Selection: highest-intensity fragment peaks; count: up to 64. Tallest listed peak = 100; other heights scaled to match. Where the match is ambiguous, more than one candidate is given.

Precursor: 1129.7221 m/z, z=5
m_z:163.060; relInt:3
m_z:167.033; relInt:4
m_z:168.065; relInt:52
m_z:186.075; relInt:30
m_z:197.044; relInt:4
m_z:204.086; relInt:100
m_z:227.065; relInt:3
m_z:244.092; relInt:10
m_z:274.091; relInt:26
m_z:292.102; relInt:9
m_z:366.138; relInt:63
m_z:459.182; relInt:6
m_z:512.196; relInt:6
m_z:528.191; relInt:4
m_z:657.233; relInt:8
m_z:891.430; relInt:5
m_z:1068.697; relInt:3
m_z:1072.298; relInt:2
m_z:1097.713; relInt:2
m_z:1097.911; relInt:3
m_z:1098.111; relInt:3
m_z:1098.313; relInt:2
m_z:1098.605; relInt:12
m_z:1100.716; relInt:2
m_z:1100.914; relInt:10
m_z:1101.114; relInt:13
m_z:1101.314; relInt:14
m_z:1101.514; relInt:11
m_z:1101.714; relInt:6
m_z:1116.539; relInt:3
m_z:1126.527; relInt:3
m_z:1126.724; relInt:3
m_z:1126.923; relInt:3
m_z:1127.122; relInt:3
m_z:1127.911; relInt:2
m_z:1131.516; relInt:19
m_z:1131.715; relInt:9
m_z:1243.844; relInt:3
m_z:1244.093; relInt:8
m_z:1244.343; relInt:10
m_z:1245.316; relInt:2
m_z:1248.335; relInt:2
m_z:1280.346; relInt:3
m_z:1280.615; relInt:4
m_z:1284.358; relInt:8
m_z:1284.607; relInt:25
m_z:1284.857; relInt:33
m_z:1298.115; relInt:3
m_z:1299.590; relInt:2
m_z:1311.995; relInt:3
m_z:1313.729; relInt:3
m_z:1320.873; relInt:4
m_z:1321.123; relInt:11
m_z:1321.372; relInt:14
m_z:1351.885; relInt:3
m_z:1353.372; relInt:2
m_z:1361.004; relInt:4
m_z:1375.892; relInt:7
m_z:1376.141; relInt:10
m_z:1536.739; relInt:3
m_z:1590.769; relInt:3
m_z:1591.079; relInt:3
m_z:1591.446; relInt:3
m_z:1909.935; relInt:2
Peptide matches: unassigned
Measured neutral mass: 5643.574 Da

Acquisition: The protein sample was treated with trypsin for digestion. How were the ions fragmented? By HCD.